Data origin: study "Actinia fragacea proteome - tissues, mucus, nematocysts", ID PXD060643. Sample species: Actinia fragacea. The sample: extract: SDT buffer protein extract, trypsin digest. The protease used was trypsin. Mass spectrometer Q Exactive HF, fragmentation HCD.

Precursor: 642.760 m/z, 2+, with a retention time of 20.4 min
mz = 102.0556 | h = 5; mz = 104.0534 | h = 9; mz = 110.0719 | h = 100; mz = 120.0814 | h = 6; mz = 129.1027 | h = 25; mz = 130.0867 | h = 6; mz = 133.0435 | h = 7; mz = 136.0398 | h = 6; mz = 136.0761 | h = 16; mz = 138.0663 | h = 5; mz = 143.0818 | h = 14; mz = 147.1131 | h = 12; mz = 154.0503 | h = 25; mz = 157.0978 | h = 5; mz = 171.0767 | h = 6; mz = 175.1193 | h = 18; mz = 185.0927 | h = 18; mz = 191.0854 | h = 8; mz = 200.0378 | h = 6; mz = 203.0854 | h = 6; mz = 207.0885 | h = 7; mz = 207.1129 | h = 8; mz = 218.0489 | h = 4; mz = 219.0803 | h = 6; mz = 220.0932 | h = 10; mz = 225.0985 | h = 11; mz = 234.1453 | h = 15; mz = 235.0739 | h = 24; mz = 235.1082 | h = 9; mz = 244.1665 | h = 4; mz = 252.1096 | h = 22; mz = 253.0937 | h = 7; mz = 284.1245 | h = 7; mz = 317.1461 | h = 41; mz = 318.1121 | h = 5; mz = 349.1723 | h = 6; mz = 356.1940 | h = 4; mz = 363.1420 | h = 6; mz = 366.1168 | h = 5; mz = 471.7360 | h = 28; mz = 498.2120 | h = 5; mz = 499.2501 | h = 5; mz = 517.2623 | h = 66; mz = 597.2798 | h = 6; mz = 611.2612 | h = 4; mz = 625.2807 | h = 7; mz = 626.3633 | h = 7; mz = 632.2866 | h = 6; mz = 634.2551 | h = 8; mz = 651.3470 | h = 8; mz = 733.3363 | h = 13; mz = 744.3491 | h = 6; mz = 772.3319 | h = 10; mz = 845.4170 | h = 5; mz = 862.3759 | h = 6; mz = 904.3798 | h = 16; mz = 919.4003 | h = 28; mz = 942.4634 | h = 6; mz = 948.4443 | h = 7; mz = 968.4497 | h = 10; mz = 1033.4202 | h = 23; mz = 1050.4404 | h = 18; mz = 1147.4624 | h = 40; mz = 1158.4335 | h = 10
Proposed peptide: SM(+15.99)MGETDPADSK, near certain
Modified residues: oxidation on M2
Matched intensity: 34%
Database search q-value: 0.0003
Stretches of unproven order: S1-M2, P8-A9
Interpreted peaks:
102.0556 immonium E
104.0534 immonium M
129.1027 y1-H2O
130.0867 y1-NH3
147.1131 y1
171.0767 b2-CH4SO
234.1453 y2
235.0739 b2
284.1245 internal DPA
318.1121 internal MGE
349.1723 y3
366.1168 b3
499.2501 y5-H2O
517.2623 y5
632.2866 y6
733.3363 y7
862.3759 y8
919.4003 y9
1033.4202 y10-NH3
1050.4404 y10